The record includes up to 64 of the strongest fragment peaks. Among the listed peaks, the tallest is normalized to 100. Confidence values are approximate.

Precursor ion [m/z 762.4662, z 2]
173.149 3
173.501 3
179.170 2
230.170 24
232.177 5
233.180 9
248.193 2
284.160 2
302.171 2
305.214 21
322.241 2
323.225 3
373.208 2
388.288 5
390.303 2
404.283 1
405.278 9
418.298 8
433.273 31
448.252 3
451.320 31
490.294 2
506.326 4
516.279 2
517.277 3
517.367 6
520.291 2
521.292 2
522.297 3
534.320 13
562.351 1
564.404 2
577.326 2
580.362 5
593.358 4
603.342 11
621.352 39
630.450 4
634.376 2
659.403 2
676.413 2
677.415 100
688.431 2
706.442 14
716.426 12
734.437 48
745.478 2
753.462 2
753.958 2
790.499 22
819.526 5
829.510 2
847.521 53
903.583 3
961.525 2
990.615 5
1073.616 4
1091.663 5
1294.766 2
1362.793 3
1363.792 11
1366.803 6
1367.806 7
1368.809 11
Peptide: [TMTpro]-QTSILPEK[TMTpro] (very high, 99%)
Formula: C56[13C]14H120N12[15N]4O20
Calculated mass: 1522.9216 Da
Error: -2.5 ppm
Protein match: Tripartite motif-containing protein 2 (Trim2, D3ZQG6)
Protein's organism: Rattus norvegicus
Peak annotations: 451.320: y1; 580.362: y2; 677.415: y3; 790.499: y4; 903.583: y5; 990.615: y6; 1091.663: y7; 433.273: b1; 534.320: b2; 621.352: b3; 734.437: b4; 847.521: b5; 1073.616: b7; 562.351: y2-H2O; 659.403: y3-H2O; 603.342: b3-H2O; 716.426: b4-H2O; 829.510: b5-H2O; 405.278: a1; 506.326: a2; 593.358: a3; 706.442: a4; 819.526: a5; 753.462: precursor-H2O 2+; 753.958: precursor-NH3 2+; 284.160: internal TSI-H2O; 302.171: internal TSI; 305.214: intact tag

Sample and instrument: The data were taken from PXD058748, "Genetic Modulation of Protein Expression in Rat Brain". Material from Rattus norvegicus was analysed. Experimental condition: material: whole brain. Digestion: trypsin. Fragmentation: HCD; instrument: Orbitrap Fusion.